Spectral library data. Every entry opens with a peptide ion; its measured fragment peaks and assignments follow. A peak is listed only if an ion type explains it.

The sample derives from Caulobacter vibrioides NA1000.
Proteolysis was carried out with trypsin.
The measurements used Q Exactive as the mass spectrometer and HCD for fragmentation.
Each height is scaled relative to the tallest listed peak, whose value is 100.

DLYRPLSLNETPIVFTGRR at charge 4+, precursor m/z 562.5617
175.118	15	y1+
183.149	13	int PL-CO
201.123	100	a2+
211.143	15	int PL
229.118	5	b2+
244.093	6	int NE
473.286	70	y8++
523.806	28	y9++
548.280	7	b4+
579.324	8	y10-H2O++
588.329	20	y10++
619.346	8	y16+++
636.350	14	y5+
636.833	8	y11-NH3++
645.349	60	y11++
673.707	88	y17+++
718.401	6	y6-NH3+
758.414	6	b6+
827.439	24	b7-H2O+
845.443	29	b7+
928.518	13	y16++
958.537	7	b8+
Assignment confidence: confident

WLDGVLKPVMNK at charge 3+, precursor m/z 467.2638
129.102	100	y1-H2O+
147.112	10	y1+
159.091	38	immonium W
261.155	11	y2+
272.123	11	int DGV
272.174	14	a2+
294.660	10	y5++
385.207	7	int LDGV
392.195	9	y3+
493.295	5	y9++
550.807	6	y10++
571.290	8	b5+
588.315	35	y5+
607.351	9	y11++
716.407	5	y6+
829.487	6	y7+
Assignment confidence: confident

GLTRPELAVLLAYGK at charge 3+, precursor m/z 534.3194
129.102	16	y1-H2O+
136.075	17	immonium Y
143.118	41	a2+
147.113	14	y1+
171.112	14	b2+
199.180	15	int LL-CO
204.134	55	y2+
227.175	12	int LL
298.211	16	int LLA
367.196	58	y3+
419.742	29	b8++
438.233	82	y4+
469.275	12	b9++
551.317	70	y5+
654.354	45	b6+
664.401	73	y6+
715.926	29	y13++
763.474	30	y7+
767.435	40	b7+
810.481	23	a8+
834.506	13	y8+
838.475	100	b8+
937.544	57	b9+
1050.633	20	b10+
Assignment confidence: confident